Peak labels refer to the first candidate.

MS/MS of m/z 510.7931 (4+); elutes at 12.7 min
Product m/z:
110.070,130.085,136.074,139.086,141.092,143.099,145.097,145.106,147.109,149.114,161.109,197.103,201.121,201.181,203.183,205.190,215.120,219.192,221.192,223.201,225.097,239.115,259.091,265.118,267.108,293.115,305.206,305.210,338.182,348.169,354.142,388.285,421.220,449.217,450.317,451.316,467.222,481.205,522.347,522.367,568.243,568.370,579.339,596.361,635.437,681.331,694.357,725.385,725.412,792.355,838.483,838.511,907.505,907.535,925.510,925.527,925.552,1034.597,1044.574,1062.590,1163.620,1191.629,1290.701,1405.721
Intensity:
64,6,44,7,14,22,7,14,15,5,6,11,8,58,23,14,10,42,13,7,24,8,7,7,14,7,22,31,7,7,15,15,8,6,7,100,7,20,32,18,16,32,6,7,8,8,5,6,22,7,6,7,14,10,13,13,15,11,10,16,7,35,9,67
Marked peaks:
| m/z | ion |
|---|---|
| 110.070 | immonium H |
| 136.074 | immonium Y |
| 197.103 | internal SH-CO |
| 201.121 | internal LS |
| 225.097 | internal SH |
| 239.115 | internal HE-CO |
| 267.108 | internal HE |
| 305.210 | cleaved tag |
| 338.182 | internal LSH |
| 354.142 | internal SHE |
| 451.316 | y(1) |
| 467.222 | internal ELSH |
| 481.205 | internal HEVD |
| 568.370 | a(2) |
| 579.339 | b(2)-NH3 |
| 635.437 | y(3) |
| 694.357 | b(9)-H2O++ |
| 725.412 | b(3) |
| 925.527 | b(5) |
| 1034.597 | a(6) |
| 1044.574 | b(6)-H2O |
| 1062.590 | b(6) |
| 1191.629 | b(7) |
| 1290.701 | b(8) |
| 1405.721 | b(9) |
Suggested sequence: K(+304.21)YELSHEVDLAK(+304.21) [70%] / (+304.21)-KYELSHEVDLAK(+304.21) [30%]
Same sequence; the site is what is uncertain.
Organism: Arachis hypogaea
Observed mass: 2039.143 Da

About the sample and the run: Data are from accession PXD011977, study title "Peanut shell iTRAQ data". Organism of origin: Arachis hypogaea. The digesting enzyme was trypsin. Acquired on TripleTOF 5600.